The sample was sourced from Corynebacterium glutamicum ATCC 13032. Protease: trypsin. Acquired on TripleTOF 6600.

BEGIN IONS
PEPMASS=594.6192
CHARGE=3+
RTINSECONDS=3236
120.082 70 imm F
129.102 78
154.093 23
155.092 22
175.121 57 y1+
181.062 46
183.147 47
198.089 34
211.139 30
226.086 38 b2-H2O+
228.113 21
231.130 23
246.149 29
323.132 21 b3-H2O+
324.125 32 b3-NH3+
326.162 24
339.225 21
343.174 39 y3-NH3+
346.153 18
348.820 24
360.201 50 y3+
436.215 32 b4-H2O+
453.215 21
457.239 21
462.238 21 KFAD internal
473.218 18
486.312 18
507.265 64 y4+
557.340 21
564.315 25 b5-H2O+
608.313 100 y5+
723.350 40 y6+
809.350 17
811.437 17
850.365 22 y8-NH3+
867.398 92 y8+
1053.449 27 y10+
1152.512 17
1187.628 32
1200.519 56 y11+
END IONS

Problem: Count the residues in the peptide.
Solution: Residue count: 16.

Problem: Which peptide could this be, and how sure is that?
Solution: QDPLKFADGSDTFNAR
Reliability: 99%
Alternatives: none

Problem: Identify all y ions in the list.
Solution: y1, y3, y4, y5, y6, y8, y10 and y11.

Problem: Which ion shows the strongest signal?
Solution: The annotation at m/z 608.313 is y5+, which stands for the last 5 residues (TFNAR), charge 1+.